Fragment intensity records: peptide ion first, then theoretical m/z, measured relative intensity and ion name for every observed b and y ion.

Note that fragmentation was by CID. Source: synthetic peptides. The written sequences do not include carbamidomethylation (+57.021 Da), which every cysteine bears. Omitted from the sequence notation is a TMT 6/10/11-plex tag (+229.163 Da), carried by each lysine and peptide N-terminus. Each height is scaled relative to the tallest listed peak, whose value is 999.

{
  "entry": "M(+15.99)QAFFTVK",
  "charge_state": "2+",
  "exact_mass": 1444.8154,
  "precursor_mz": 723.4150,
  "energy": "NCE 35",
  "peaks": [[376.276,999,"y1"],[377.206,300,"b1"],[475.344,360,"y2"],[505.264,180,"b2"],[535.316,10,"y7(2+)"],[576.301,839,"b3"],[870.438,899,"b5"],[941.566,849,"y6"],[971.486,220,"b6"],[1069.624,410,"y7"],[1070.554,420,"b7"]]
}

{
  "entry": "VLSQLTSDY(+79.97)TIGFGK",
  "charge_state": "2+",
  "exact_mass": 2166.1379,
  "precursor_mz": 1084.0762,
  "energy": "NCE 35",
  "peaks": [[329.239,160,"b1"],[376.276,140,"y1"],[433.297,400,"y2"],[442.323,420,"b2"],[529.355,210,"b3"],[580.366,220,"y3"],[637.387,999,"y4"],[657.413,619,"b4"],[699.331,20,"y10(2+)"],[750.471,290,"y5"],[770.497,799,"b5"],[851.519,310,"y6"],[863.419,10,"y13(2+)"],[871.545,649,"b6"],[919.961,30,"y14(2+)"],[958.577,160,"b7"],[1073.604,490,"b8"],[1094.548,699,"y7"],[1209.575,280,"y8"],[1296.607,629,"y9"],[1316.634,150,"b9"],[1397.655,779,"y10"],[1417.681,140,"b10"],[1510.739,390,"y11"],[1530.765,310,"b11"],[1587.787,140,"b12"],[1725.830,360,"y13"],[1734.855,250,"b13"],[1791.877,80,"b14"],[1838.914,270,"y14"]]
}

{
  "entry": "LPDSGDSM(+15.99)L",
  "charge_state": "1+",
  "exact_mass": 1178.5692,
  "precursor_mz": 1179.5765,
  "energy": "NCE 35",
  "peaks": [[343.254,50,"b1"],[555.334,490,"b3"],[625.250,20,"y6"],[642.366,60,"b4"],[699.387,30,"b5"],[814.414,999,"b6"],[837.329,639,"y8"],[901.446,120,"b7"],[1048.482,120,"b8"]]
}

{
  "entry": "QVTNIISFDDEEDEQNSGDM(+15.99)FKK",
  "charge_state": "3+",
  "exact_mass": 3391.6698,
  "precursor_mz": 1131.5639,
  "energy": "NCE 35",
  "peaks": [[358.229,123,"b1"],[367.270,35,"y2(2+)"],[376.276,228,"y1"],[440.805,105,"y3(2+)"],[457.297,210,"b2"],[514.322,508,"y4(2+)"],[558.345,175,"b3"],[600.347,53,"y6(2+)"],[643.863,53,"y7(2+)"],[672.388,386,"b4"],[700.884,70,"y8(2+)"],[733.534,123,"y2"],[764.913,105,"y9(2+)"],[785.472,614,"b5"],[829.435,981,"y10(2+)"],[880.602,35,"y3"],[886.948,158,"y11(2+)"],[898.556,719,"b6"],[951.469,158,"y12(2+)"],[985.588,193,"b7"],[1015.991,473,"y13(2+)"],[1027.637,88,"y4"],[1073.504,964,"y14(2+)"],[1142.664,35,"y5"],[1199.686,88,"y6"],[1204.552,70,"y16(2+)"],[1247.683,999,"b9"],[1286.718,123,"y7"],[1304.610,386,"y18(2+)"],[1361.152,263,"y19(2+)"],[1362.710,648,"b10"],[1400.761,123,"y8"],[1418.173,193,"y20(2+)"],[1468.697,280,"y21(2+)"],[1491.753,175,"b11"],[1509.208,438,"b22(2+)"],[1518.231,175,"y22(2+)"],[1620.795,350,"b12"],[1657.862,53,"y10"],[1735.822,666,"b13"],[1772.889,53,"y11"],[1864.865,123,"b14"],[1992.924,105,"b15"]]
}

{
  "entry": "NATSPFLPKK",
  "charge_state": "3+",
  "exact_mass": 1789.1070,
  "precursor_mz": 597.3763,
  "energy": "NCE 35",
  "peaks": [[344.213,130,"b1"],[376.276,200,"y1"],[415.250,999,"b2"],[472.339,480,"y4(2+)"],[516.298,140,"b3"],[545.873,80,"y5(2+)"],[603.330,180,"b4"],[637.915,130,"y7(2+)"],[688.439,170,"y8(2+)"],[707.927,70,"b9(2+)"],[723.958,240,"y9(2+)"],[733.534,30,"y2"],[830.586,549,"y3"],[847.451,330,"b6"],[943.670,60,"y4"],[960.535,240,"b7"],[1090.739,10,"y5"],[1187.792,40,"y6"],[1274.824,10,"y7"]]
}

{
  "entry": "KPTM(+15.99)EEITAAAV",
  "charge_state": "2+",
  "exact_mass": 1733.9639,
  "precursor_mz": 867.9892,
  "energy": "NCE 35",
  "peaks": [[587.428,80,"b1"],[595.828,70,"b6(2+)"],[652.370,140,"b7(2+)"],[684.481,10,"b2"],[702.894,200,"b8(2+)"],[738.413,440,"b9(2+)"],[773.931,909,"b10(2+)"],[809.450,999,"b11(2+)"],[1148.550,10,"y11"],[1190.649,20,"b6"],[1303.733,40,"b7"]]
}

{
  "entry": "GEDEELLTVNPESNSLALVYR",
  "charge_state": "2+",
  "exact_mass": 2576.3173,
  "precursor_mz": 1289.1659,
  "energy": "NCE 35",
  "peaks": [[416.234,40,"b2"],[437.251,30,"y3"],[531.261,440,"b3"],[550.335,50,"y4"],[621.372,40,"y5"],[660.304,150,"b4"],[734.456,40,"y6"],[789.346,430,"b5"],[821.488,60,"y7"],[902.430,529,"b6"],[935.531,50,"y8"],[1015.515,679,"b7"],[1022.563,270,"y9"],[1116.562,280,"b8"],[1151.605,50,"y10"],[1215.631,270,"b9"],[1248.658,839,"y11"],[1329.674,490,"b10"],[1362.701,999,"y12"],[1426.726,10,"b11"],[1461.770,340,"y13"],[1555.769,80,"b12"],[1562.817,659,"y14"],[1642.801,20,"b13"],[1675.901,310,"y15"],[1756.844,30,"b14"],[1788.985,220,"y16"],[1843.876,20,"b15"],[1918.028,90,"y17"],[1956.960,30,"b16"]]
}

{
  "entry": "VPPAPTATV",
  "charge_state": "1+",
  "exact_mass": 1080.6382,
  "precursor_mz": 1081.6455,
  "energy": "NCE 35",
  "peaks": [[329.239,10,"b1"],[488.271,40,"y5"],[559.309,10,"y6"],[594.381,60,"b4"],[656.361,10,"y7"],[753.414,999,"y8"],[863.519,30,"b7"],[964.567,30,"b8"]]
}

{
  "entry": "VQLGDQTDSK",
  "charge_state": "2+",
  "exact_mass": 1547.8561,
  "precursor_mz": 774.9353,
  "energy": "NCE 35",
  "peaks": [[329.239,180,"b1"],[376.276,70,"y1"],[457.297,280,"b2"],[463.308,999,"y2"],[570.381,190,"b3"],[578.335,70,"y3"],[610.820,10,"y9(2+)"],[627.403,50,"b4"],[679.382,60,"y4"],[742.430,909,"b5"],[807.441,410,"y5"],[870.488,50,"b6"],[922.468,80,"y6"],[971.536,40,"b7"],[979.489,370,"y7"],[1086.563,949,"b8"],[1092.573,200,"y8"],[1173.595,50,"b9"],[1220.632,120,"y9"]]
}

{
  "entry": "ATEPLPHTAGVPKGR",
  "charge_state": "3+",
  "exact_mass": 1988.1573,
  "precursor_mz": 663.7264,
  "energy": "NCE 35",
  "peaks": [[301.207,85,"b1"],[343.729,64,"y4(2+)"],[393.263,21,"y5(2+)"],[402.255,74,"b2"],[421.774,32,"y6(2+)"],[457.293,32,"y7(2+)"],[488.277,181,"b7(2+)"],[507.816,74,"y8(2+)"],[531.298,574,"b3"],[538.801,191,"b8(2+)"],[574.319,106,"b9(2+)"],[576.346,74,"y9(2+)"],[589.398,21,"y3"],[602.830,319,"b10(2+)"],[624.872,999,"y10(2+)"],[628.350,202,"b4"],[652.364,276,"b11(2+)"],[681.414,32,"y11(2+)"],[686.451,361,"y4"],[700.890,21,"b12(2+)"],[729.941,691,"y12(2+)"],[741.434,872,"b5"],[785.519,138,"y5"],[794.462,32,"y13(2+)"],[838.487,32,"b6"],[842.541,287,"y6"],[844.986,149,"y14(2+)"],[879.519,32,"b13(2+)"],[908.030,340,"b14(2+)"],[913.578,276,"y7"],[975.546,21,"b7"],[1014.626,266,"y8"],[1076.594,11,"b8"],[1147.631,11,"b9"],[1151.685,64,"y9"],[1248.737,64,"y10"],[1303.721,42,"b11"]]
}

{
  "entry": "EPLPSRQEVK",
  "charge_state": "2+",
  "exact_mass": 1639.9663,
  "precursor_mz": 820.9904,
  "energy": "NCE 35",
  "peaks": [[359.213,150,"b1"],[376.276,80,"y1"],[455.271,10,"b6(2+)"],[456.266,20,"b2"],[475.344,80,"y2"],[519.301,10,"b7(2+)"],[536.819,40,"y7(2+)"],[569.350,70,"b3"],[583.822,30,"b8(2+)"],[604.387,40,"y3"],[633.356,90,"b9(2+)"],[641.888,999,"y9(2+)"],[666.402,20,"b4"],[732.445,70,"y4"],[753.434,20,"b5"],[888.546,10,"y5"],[909.536,40,"b6"],[1072.631,90,"y7"],[1166.637,110,"b8"],[1185.715,10,"y8"],[1265.705,100,"b9"],[1282.768,320,"y9"]]
}